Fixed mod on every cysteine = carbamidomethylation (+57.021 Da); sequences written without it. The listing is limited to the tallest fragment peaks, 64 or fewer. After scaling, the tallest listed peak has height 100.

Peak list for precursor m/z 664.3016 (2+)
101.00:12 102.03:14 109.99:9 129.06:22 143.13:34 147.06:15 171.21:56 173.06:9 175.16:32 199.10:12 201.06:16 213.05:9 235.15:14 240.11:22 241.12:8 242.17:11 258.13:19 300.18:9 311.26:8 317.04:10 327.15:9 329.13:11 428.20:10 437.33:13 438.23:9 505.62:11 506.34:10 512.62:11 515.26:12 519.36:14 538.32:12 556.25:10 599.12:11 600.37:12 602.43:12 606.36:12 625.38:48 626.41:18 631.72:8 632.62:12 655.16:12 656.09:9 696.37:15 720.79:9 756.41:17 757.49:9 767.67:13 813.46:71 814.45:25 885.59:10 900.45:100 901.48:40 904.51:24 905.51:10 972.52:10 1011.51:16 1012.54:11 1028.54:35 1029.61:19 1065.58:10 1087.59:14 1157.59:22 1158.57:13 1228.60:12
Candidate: VAEQSGMSTFDR [very high]
Modified residues: none
Precursor error: +0.9 ppm
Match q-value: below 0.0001
Source protein: Protein kinase (TGME49_231070, S8F667)
Location: 390-401
Organism: Toxoplasma gondii
Observed mass: 1326.589 Da
Residues the ladder does not order: F10-D11
Matched peaks: y8 = 900.45, y7 = 813.46, b2 = 171.21, y5 = 625.38, y8 iso1 = 901.48, y9 = 1028.54, a2 = 143.13, y1 = 175.16, y7 iso1 = 814.45, y10 = 1157.59, y9 iso1 = 1029.61, y5 iso1 = 626.41, y6 = 756.41, y9-NH3 = 1011.51, y10 iso1 = 1158.57, y3 = 437.33, y4 = 538.32, y11 = 1228.60, b5 = 515.26, y9-NH3 iso1 = 1012.54, b4 = 428.20, b3 = 300.18, y6 iso1 = 757.49

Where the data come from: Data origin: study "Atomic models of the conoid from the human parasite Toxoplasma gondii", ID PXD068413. Source species: Toxoplasma gondii. The enzyme used for digestion was trypsin. Measured on Orbitrap Eclipse. MS2 resolution: low (0.5 m/z tolerance).